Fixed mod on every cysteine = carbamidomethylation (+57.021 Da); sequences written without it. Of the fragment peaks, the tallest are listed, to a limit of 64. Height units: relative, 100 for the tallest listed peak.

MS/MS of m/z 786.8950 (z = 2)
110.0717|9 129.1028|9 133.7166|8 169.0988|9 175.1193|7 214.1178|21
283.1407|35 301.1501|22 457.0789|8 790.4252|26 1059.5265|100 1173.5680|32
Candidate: VNSVNPGDVNTGMLR
Certainty: good
Chemical formula: C64H109N21O23S; Matched intensity: 85%; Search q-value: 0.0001; Observed mass: 1571.775 Da; Order not fixed by the main ion series: V1-N2, P6-D8, V9-L14
Fragment matches:
y1 175.1193
y7 790.4252
y10 1059.5265
y11 1173.5680
b2 214.1178
b3 301.1501
b3-H2O 283.1407

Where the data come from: Sample source (organism): Microbacterium sp. The sample: strain: HG3. Cleavage enzyme: trypsin. For these measurements the instrument was Q Exactive HF.